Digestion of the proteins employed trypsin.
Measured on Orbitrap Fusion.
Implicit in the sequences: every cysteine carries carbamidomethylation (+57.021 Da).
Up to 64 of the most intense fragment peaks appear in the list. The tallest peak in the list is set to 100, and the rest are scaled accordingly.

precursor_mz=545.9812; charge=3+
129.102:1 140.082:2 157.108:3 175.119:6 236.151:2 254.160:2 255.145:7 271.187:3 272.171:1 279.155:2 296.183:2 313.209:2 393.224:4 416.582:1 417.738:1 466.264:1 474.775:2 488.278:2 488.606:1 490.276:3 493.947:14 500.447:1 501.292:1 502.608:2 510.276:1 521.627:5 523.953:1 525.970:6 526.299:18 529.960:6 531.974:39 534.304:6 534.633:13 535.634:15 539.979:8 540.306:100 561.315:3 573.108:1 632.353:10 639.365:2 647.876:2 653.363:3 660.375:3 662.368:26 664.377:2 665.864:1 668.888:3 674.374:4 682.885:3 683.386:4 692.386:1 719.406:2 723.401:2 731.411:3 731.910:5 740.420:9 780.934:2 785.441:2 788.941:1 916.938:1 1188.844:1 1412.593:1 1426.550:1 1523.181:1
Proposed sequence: RRPLSSHR(+14.02)AAFAPR
Est. probability: 0.90
PTMs: methylation on R8; Theoretical neutral mass: 1634.9230 Da; Precursor mass error: -0.7 ppm; Explained intensity: 58%; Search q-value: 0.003; Order taken from the database: P3-H7, F11-A12
Identified fragments:
129.102 1 ?
140.082 2 ?
157.108 3 b2 2+
175.119 6 y1
236.151 2 ?
254.160 2 y2-H2O
255.145 7 y2-NH3
271.187 3 ?
272.171 1 y2
279.155 2 ?
296.183 2 b2-NH3
313.209 2 b2
393.224 4 y7-NH3 2+
416.582 1 ?
417.738 1 b7 2+
466.264 1 ?
474.775 2 ?
488.278 2 ?
488.606 1 ?
490.276 3 y4
493.947 14 y13 3+
500.447 1 ?
501.292 1 ?
502.608 2 ?
510.276 1 ?
521.627 5 ?
523.953 1 ?
525.970 6 ?
526.299 18 ?
529.960 6 ?
531.974 39 ?
534.304 6 ?
534.633 13 ?
535.634 15 ?
539.979 8 precursor-H2O 3+
540.306 100 precursor-NH3 3+
561.315 3 y5
573.108 1 ?
632.353 10 y6
639.365 2 ?
647.876 2 ?
653.363 3 y12-H2O 2+
660.375 3 ?
662.368 26 y12 2+
664.377 2 ?
665.864 1 ?
668.888 3 ?
674.374 4 b12-NH3 2+
682.885 3 b12 2+
683.386 4 b12 2+ isotope
692.386 1 PLSSHR(+14.02) internal
719.406 2 ?
723.401 2 ?
731.411 3 b13 2+
731.910 5 y13-NH3 2+
740.420 9 y13 2+
780.934 2 ?
785.441 2 y7-NH3
788.941 1 ?
916.938 1 ?
1188.844 1 ?
1412.593 1 ?
1426.550 1 ?
1523.181 1 ?